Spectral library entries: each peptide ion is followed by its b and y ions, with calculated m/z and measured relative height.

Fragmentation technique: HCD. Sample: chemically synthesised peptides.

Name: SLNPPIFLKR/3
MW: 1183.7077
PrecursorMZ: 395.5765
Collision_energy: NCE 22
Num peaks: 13
175.1190 36 y1
201.1234 241 b2
282.1868 6 y4(2+)
315.1663 25 b3
338.7289 8 y5(2+)
387.2552 201 y6(2+)
435.7816 999 y7(2+)
492.8031 604 y8(2+)
549.3452 11 y9(2+)
563.3664 42 y4
676.4504 21 y5
773.5032 203 y6
870.5560 11 y7

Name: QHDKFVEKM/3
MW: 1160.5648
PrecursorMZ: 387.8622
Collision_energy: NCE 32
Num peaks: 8
150.0583 894 y1
266.1248 94 b2
278.1533 999 y2
381.1517 316 b3
407.1959 423 y3
506.2643 384 y4
506.7642 215 b8(2+)
653.3327 143 y5

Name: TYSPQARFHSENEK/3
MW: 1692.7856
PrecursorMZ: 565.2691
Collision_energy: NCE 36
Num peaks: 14
147.1128 414 y1
265.1183 496 b2
276.1554 70 y2
352.1503 52 b3
390.1983 194 y3
519.2409 45 y4
559.2729 63 y9(2+)
606.2729 277 y5
623.3022 165 y10(2+)
671.8286 768 y11(2+)
715.3445 999 y12(2+)
743.3318 62 y6
796.8762 61 y13(2+)
890.4003 69 y7

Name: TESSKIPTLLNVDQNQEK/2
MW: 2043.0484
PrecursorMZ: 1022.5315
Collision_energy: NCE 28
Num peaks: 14
231.0975 80 b2
405.1616 31 b4
533.2566 252 b5
646.3406 999 b6
743.3934 23 b7
761.3424 95 y6
820.4543 23 y14(2+)
907.4863 65 y16(2+)
957.5251 34 b9
974.4537 118 y8
1070.6093 64 b10
1087.5378 88 y9
1398.7223 723 y12
1511.8064 40 y13